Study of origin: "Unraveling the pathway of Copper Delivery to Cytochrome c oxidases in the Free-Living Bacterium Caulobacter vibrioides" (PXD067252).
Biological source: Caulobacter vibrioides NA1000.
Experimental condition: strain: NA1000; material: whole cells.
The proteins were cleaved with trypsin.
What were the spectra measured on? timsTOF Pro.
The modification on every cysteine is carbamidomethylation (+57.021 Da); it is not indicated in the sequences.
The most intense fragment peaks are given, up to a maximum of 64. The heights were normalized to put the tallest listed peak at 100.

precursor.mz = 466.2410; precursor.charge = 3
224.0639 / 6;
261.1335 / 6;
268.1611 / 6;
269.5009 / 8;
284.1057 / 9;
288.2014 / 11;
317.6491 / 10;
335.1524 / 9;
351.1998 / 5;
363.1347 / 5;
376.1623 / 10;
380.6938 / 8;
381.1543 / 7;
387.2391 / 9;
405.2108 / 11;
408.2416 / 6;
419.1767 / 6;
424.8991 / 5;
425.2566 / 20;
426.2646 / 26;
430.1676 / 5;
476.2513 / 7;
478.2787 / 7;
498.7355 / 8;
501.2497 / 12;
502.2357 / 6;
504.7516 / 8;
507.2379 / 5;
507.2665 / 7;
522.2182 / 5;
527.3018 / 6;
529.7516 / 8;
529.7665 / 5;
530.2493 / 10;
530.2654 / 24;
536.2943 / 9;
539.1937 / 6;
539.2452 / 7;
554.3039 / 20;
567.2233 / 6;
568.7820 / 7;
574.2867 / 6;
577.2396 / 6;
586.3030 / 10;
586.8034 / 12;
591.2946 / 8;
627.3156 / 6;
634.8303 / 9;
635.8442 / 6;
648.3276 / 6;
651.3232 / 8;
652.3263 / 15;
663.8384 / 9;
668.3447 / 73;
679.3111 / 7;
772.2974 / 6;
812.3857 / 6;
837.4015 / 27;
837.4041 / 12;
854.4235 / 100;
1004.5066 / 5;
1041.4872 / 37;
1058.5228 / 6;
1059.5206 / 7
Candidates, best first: {"AGPLGFWNEHLR": "confident, 99%"}
Formula: C65H93N19O16 | Theoretical neutral mass: 1395.7048 Da | Precursor mass error: -2.6 ppm | Share of listed intensity explained: 50% | Backbone bonds with an ion: 9 of 11 | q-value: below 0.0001 | Protein match: Uncharacterized protein (CCNA_03883, A0A0H3IFM9) | Residues: 56-67 | Taxon: Caulobacter vibrioides | Neutral mass: 1395.701 Da
Ion assignments:
ion	m/z
y2	288.20
y3	425.26
internal WNE	430.17
y7^2+	501.25
y8^2+	529.77
y4-18	536.29
y4	554.30
internal FWNE	577.24
y9^2+	586.30
y9^2+ isotope	586.80
y10^2+	634.83
y5-17	651.32
y5	668.34
y6-17	837.40
y6	854.42
y8-17	1041.49
y8	1058.52
y8 isotope	1059.52